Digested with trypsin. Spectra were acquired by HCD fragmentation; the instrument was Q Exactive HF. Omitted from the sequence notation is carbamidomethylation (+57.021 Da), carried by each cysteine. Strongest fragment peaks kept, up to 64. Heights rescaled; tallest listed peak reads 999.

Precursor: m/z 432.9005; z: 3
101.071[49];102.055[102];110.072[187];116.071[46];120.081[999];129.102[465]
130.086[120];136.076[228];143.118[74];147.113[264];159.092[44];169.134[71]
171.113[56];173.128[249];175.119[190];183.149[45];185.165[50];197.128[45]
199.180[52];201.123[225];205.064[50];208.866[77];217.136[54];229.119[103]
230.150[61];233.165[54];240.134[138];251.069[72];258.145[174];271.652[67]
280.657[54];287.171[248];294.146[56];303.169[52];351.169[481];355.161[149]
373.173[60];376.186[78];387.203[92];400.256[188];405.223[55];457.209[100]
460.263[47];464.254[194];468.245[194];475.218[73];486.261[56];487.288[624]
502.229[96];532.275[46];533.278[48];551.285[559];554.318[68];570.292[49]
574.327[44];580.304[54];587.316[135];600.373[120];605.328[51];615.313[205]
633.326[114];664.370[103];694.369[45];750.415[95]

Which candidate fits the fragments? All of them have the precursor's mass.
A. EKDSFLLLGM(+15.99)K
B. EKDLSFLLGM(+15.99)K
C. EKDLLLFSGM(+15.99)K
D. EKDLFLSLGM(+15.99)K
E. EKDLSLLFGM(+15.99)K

Answer: D
Matches among the b and y ions: 6 for A, 7 for B, 6 for C, 10 for D and 6 for E.

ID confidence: confident, 99%
Labelled peaks:
m/z 120.081: immonium F
m/z 487.288: y5-CH4SO
m/z 551.285: y5
m/z 351.169: y3
m/z 129.102: y1-H2O
m/z 147.113: y1
m/z 173.128: internal LS-CO
m/z 287.171: y3-CH4SO
m/z 201.123: internal LS
m/z 615.313: b5-H2O
m/z 468.245: b4-H2O
m/z 464.254: y4
m/z 400.256: y4-CH4SO
m/z 258.145: b2
m/z 355.161: b3-H2O
m/z 240.134: b2-H2O
m/z 130.086: y1-NH3
m/z 600.373: y6-CH4SO
m/z 633.326: b5
m/z 664.370: y6
m/z 229.119: internal DL
m/z 102.055: a1
m/z 376.186: internal DLF
m/z 143.118: internal LG-CO
m/z 230.150: a2
m/z 373.173: b3
m/z 171.113: internal LG
m/z 294.146: y2
m/z 486.261: b4
m/z 605.328: a5
m/z 205.064: internal GM(+15.99)
m/z 533.278: y5-H2O